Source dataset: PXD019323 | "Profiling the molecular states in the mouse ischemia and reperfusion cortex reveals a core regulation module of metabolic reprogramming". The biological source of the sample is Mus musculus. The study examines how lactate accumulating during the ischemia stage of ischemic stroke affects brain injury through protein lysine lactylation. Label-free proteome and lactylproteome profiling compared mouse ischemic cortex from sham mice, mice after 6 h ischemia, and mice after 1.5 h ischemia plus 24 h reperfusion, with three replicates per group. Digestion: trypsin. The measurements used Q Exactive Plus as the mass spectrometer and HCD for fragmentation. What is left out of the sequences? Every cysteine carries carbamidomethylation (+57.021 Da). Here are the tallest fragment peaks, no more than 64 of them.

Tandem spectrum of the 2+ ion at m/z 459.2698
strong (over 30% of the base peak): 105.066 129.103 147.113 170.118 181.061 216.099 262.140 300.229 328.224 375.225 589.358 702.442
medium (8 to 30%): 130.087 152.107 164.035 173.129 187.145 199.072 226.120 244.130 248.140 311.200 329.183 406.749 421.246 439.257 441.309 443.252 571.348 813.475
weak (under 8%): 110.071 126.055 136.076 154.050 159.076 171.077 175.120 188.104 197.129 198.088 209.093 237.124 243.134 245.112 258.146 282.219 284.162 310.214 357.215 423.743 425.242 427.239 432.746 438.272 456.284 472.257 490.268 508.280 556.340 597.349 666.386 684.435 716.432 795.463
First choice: SQLK(hib)IDK
Probability: 90%
Chemical formula: C40H72N10O14
Monoisotopic mass: 916.5229 Da
Mass error: +2.3 ppm
Cleavages seen: 5 of 6
Source protein: Cytochrome b-c1 complex subunit 2, mitochondrial (Uqcrc2, Q9DB77)
Protein positions: 156-162
Species: Mus musculus
Measured neutral mass: 916.525 Da
Fragment annotation: 129.103 y1-H2O | 130.087 y1-NH3 | 147.113 y1 | 188.104 a2 | 198.088 b2-H2O | 199.072 b2-NH3 | 216.099 b2 | 244.130 y2-H2O | 245.112 y2-NH3 | 262.140 y2 | 300.229 internal LK(hib)-CO | 328.224 internal LK(hib) | 329.183 b3 | 357.215 y3-H2O | 375.225 y3 | 406.749 y6-H2O 2+ | 441.309 internal LK(hib)I | 443.252 internal K(hib)ID | 456.284 internal QLK(hib) | 556.340 internal LK(hib)ID | 571.348 y4-H2O | 589.358 y4 | 684.435 y5-H2O | 702.442 y5 | 813.475 y6-NH3